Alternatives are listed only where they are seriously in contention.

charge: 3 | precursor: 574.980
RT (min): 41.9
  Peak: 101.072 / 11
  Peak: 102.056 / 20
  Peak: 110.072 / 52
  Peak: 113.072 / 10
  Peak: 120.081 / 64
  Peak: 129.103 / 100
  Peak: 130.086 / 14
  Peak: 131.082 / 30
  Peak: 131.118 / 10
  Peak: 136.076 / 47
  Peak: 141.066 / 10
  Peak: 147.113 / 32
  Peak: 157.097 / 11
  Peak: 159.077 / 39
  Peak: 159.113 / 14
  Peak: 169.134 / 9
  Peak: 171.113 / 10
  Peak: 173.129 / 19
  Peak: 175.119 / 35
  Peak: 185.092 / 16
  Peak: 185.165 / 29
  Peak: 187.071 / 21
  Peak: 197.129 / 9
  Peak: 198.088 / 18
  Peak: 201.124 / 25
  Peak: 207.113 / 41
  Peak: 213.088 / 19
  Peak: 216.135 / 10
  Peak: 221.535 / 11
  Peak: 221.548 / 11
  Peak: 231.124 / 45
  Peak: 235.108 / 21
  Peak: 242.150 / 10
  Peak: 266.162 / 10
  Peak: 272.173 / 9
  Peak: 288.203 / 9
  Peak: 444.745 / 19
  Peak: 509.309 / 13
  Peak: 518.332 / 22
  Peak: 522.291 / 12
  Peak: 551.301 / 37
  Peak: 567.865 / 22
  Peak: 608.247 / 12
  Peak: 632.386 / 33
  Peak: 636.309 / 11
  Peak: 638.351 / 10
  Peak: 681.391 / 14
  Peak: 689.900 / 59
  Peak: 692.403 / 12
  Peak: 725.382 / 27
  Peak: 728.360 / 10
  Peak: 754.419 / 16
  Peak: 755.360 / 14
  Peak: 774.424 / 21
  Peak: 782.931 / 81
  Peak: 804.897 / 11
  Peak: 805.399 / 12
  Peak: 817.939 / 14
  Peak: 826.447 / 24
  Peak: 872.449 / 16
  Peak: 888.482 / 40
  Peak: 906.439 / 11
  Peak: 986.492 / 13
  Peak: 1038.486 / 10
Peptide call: ASGEDEVLLGARPRPR
Confidence in the match: almost certain, 99%
Not ruled out: n/a
Molecular formula: C72H123N25O24
Calculated monoisotopic mass: 1721.9173 Da
Explained intensity: 36%
Bond coverage: 9 of 15
Source protein: ATP-binding cassette sub-family C member 3 (ABCC3, O15438)
Taxon: Homo sapiens
Order not shown by the fragments: L8-R14
Marked peaks: 102.06 [imm(E)], 131.08 [a2], 141.07 [b2-H2O], 159.08 [b2], 175.12 [y1], 198.09 [b3-H2O], 242.15 [internal LGA], 272.17 [y2], 518.33 [y9^2+], 522.29 [y14^3+], 551.30 [y15^3+], 567.87 [y10^2+], 632.39 [y11^2+], 681.39 [y12-NH3^2+], 689.90 [y12^2+], 754.42 [y13^2+], 774.42 [y14-NH3^2+], 782.93 [y14^2+], 817.94 [y15-NH3^2+], 826.45 [y15^2+]

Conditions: Origin (species): Homo sapiens. The sample: material: bladder tissue; method: LC-MS/MS, Q Exactive HF. The method of fragmentation was HCD.